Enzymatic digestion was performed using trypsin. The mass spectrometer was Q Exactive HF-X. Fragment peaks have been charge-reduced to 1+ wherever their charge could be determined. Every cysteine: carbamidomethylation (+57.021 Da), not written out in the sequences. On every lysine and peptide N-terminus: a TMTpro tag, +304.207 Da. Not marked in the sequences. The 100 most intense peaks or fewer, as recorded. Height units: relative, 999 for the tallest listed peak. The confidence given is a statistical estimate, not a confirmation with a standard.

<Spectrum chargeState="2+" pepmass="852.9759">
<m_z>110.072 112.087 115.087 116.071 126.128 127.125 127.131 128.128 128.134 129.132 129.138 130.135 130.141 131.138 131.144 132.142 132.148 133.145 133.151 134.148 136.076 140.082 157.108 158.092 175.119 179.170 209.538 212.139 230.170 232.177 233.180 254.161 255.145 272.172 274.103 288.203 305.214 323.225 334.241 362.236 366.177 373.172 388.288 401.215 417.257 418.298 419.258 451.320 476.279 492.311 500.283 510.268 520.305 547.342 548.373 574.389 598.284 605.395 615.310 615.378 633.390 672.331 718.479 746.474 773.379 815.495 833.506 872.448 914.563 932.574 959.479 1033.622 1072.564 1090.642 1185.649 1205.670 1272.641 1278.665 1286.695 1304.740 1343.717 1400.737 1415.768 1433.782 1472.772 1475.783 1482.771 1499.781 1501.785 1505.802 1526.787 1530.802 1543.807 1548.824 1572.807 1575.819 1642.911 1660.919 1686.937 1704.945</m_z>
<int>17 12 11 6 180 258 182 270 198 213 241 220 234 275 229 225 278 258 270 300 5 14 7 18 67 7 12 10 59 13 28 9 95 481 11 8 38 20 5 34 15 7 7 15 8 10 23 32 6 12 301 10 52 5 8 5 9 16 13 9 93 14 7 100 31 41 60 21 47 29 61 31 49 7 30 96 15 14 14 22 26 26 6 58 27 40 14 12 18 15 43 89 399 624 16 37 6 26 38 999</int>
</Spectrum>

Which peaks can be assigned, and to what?
- 112.09: imm R-NH3
- 126.13: reporter ion
- 127.13: reporter ion
- 127.13: reporter ion
- 128.13: reporter ion
- 128.13: reporter ion
- 129.13: reporter ion
- 129.14: reporter ion
- 130.14: reporter ion
- 130.14: reporter ion
- 131.14: reporter ion
- 131.14: reporter ion
- 132.14: reporter ion
- 132.15: reporter ion
- 133.15: reporter ion
- 133.15: reporter ion
- 134.15: reporter ion
- 157.11: y1-H2O
- 158.09: y1-NH3
- 175.12: y1
- 254.16: y2-H2O
- 255.15: y2-NH3
- 272.17: y2
- 274.10: int(TGD)
- 305.21: intact tag
- 334.24: a1
- 362.24: b1
- 373.17: int(VTGD)
- 401.22: y3
- 419.26: b2
- 492.31: a3
- 500.28: y4
- 520.31: b3
- 598.28: y5-NH3
- 605.40: a4
- 615.31: y5
- 615.38: b4-H2O
- 633.39: b4
- 672.33: y6
- 718.48: a5
- 746.47: b5
- 773.38: y7
- 815.50: b6-H2O
- 833.51: b6
- 872.45: y8
- 914.56: b7-H2O
- 932.57: b7
- 959.48: y9
- 1033.62: b8
- 1072.56: y10
- 1090.64: b9
- 1185.65: y11
- 1205.67: b10
- 1286.70: y12
- 1304.74: b11
- 1343.72: y13
- 1415.77: b12-H2O
- 1433.78: b12
- 1704.95: p

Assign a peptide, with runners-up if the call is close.
GGTLLSVTGDVEPR, 0.99

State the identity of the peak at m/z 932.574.
The ion observed at m/z 932.574 is b7. It represents the first 7 residues (GGTLLSV), charge 1+.

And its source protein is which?
Cleavage stimulation factor subunit 2 isoform X1 (CSTF2, A0A9F3W046), residues 363 to 376.

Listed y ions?
y1, y2, y3, y4, y5, y6, y7, y8, y9, y10, y11, y12 and y13.

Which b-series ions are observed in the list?
b1, b2, b3, b4, b5, b6, b7, b8, b9, b10, b11 and b12.